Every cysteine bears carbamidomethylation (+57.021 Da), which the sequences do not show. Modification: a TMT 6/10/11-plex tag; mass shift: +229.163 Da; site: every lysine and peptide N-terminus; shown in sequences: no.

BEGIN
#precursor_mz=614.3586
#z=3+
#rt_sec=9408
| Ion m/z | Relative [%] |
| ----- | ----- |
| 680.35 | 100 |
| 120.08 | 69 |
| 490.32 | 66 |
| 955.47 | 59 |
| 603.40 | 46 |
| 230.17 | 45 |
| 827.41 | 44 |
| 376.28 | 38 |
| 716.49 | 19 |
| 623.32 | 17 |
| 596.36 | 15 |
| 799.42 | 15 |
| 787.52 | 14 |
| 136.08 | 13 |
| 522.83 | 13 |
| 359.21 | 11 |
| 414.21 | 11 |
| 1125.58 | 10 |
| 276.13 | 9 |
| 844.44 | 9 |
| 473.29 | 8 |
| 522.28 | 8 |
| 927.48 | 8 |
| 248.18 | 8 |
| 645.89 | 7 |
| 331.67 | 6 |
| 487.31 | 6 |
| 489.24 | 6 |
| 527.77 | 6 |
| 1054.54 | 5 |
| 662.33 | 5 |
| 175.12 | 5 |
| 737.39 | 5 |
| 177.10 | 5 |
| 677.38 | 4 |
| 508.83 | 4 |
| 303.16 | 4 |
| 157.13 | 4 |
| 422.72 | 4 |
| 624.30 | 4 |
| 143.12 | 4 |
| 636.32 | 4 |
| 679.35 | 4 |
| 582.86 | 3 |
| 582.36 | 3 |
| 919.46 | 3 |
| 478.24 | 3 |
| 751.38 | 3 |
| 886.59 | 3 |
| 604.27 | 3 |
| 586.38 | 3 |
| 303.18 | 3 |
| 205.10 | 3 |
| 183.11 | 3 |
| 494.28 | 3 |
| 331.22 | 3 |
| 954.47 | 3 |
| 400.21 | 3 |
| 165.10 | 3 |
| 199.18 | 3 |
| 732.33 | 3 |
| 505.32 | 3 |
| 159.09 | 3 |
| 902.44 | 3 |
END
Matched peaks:
680.35 → b4
120.08 → imm(F)
490.32 → y2
955.47 → b6
603.40 → y3
230.17 → intact tag
827.41 → b5
376.28 → y1
716.49 → y4
623.32 → b3
799.42 → a5
787.52 → y5
136.08 → imm(Y)
359.21 → b1
1125.58 → b8
276.13 → int FQ
473.29 → y2-17
522.28 → b2
927.48 → a6
1054.54 → b7
662.33 → b4-18
177.10 → int GF-28
886.59 → y6
586.38 → y3-17
205.10 → int GF
494.28 → a2
331.22 → a1
Match: EYTGFQVALLNK
ID confidence: high
Mods: only the fixed ones; Molecular formula: C80[13C]8H139N17[15N]2O23; Calculated mass: 1840.0500 Da; Explained intensity: 78%; Bonds covered: 11 of 11; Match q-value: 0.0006; Taxon: Homo sapiens; Residues the ladder does not order: none

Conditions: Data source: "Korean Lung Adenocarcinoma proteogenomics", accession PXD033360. The sample is from Homo sapiens. Sample conditions: material: lung tissue; clinical group: never-smoker lung adenocarcinoma without EGFR or ALK alteration; extract: tryptic peptides, high-pH reversed-phase fraction, global proteome; fraction: 10. The peptides result from digestion with trypsin. For these measurements the instrument was Q Exactive and fragmentation was done by HCD.